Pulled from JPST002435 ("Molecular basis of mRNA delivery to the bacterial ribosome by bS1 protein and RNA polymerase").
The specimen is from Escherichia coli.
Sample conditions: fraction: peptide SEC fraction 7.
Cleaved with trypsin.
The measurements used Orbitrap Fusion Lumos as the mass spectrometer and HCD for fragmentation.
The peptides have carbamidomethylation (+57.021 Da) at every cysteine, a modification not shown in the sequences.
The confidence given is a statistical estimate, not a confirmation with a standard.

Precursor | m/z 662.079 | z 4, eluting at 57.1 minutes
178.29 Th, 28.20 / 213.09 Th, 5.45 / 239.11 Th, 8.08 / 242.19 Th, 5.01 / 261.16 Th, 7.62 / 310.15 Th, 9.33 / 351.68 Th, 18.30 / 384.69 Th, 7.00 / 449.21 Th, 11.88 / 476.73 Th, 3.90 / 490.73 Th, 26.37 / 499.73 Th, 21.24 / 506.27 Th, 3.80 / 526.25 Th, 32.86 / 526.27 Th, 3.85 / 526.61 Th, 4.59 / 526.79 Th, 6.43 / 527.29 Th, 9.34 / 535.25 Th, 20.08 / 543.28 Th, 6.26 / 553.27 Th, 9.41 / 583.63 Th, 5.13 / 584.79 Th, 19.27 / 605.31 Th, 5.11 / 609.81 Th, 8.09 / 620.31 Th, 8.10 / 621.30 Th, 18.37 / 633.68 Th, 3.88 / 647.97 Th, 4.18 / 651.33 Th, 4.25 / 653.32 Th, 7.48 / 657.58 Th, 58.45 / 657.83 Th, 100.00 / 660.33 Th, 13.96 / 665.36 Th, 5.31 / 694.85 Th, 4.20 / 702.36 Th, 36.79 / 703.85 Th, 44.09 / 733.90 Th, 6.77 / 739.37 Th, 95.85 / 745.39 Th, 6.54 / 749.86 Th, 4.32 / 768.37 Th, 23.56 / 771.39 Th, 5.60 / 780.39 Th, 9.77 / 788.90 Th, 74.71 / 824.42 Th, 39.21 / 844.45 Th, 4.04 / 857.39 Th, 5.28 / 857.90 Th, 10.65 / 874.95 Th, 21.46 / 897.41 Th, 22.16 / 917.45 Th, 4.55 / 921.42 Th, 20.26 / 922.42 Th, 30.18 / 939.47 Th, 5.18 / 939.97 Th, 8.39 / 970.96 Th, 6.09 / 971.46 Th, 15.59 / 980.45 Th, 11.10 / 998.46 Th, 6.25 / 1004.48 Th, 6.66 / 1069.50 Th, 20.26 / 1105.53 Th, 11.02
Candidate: no peptide assigned
Neutral mass: 2644.287 Da